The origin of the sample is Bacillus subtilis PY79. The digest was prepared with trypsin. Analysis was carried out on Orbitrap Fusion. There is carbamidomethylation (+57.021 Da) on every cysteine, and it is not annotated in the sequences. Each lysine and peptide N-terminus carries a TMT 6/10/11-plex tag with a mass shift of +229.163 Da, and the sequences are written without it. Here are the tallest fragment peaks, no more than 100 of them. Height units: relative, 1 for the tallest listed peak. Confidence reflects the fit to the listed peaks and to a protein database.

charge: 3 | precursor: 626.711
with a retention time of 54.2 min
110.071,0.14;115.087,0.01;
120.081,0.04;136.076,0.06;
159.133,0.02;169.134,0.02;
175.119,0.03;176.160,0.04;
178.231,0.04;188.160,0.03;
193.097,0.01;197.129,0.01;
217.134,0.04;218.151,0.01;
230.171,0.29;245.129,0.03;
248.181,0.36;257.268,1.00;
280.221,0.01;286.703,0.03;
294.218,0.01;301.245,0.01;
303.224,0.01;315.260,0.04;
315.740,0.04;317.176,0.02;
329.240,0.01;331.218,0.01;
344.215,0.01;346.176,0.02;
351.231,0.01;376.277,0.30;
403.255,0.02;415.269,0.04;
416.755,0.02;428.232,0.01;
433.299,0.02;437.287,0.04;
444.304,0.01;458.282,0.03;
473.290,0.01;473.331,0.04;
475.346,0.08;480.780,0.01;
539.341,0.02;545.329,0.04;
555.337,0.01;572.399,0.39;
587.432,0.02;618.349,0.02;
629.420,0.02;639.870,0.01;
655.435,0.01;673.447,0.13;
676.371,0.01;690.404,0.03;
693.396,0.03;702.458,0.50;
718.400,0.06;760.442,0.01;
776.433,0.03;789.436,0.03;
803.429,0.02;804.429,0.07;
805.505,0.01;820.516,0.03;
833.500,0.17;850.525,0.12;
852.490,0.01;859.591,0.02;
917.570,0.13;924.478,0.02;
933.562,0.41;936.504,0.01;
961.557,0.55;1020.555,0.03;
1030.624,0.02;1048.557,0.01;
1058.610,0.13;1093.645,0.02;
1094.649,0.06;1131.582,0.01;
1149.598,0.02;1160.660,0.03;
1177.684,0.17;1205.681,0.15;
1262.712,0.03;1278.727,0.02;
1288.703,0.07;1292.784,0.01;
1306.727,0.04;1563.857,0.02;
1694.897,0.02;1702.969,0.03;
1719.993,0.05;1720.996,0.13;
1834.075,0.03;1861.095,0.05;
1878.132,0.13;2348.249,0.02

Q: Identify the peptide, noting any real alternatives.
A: {"KDMQPFTPVK": "very strong, 99%"}

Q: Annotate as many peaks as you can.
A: 120.081 F immonium, 230.171 tag ion, 286.703 y3++, 294.218 b1++, 346.176 PFT internal, 376.277 y1, 475.346 y2, 572.399 y3, 587.432 b1, 655.435 y4-H2O, 673.447 y4, 702.458 b2, 805.505 a3, 820.516 y5, 833.500 b3, 917.570 y6, 933.562 a4, 961.557 b4, 1058.610 b5, 1177.684 a6, 1205.681 b6, 1278.727 a7, 1306.727 b7

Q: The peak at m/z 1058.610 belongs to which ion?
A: m/z 1058.610 is assigned as b5, that is, the first 5 residues (KDMQP), charge 1+.

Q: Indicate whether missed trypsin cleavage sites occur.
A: Missed cleavages: 1; C-terminal to K1.

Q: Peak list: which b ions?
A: b1, b2, b3, b4, b5, b6 and b7.